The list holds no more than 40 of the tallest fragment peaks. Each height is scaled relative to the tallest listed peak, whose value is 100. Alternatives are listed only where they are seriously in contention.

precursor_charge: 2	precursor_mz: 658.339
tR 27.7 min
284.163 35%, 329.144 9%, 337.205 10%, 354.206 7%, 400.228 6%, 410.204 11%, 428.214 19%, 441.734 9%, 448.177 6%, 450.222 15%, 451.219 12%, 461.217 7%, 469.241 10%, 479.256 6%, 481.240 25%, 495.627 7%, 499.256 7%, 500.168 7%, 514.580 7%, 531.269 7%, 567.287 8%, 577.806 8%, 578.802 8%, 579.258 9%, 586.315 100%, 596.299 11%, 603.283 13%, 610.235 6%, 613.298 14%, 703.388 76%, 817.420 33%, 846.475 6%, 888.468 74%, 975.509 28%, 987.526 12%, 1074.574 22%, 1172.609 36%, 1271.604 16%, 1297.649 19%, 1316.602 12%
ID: (+57.02)-SPSVANPNVAFR
How sure: moderate, 70%
Ion assignments: 329.144 (b3+), 410.204 (b4-H2O+), 428.214 (b4+), 469.241 (int(PSVAN)), 481.240 (b5-H2O+), 499.256 (b5+), 577.806 (y11-NH3++), 586.315 (y11++), 613.298 (b6+), 703.388 (y6+), 817.420 (y7+), 888.468 (y8+), 987.526 (y9+), 1074.574 (y10+)

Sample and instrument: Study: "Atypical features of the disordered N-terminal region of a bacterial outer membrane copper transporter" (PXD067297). Material from Caulobacter vibrioides NA1000 was analysed. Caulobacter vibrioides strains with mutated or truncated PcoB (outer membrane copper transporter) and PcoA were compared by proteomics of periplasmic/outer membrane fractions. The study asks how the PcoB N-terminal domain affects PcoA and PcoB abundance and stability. For digestion, trypsin was used. The instrument in this experiment was timsTOF Pro.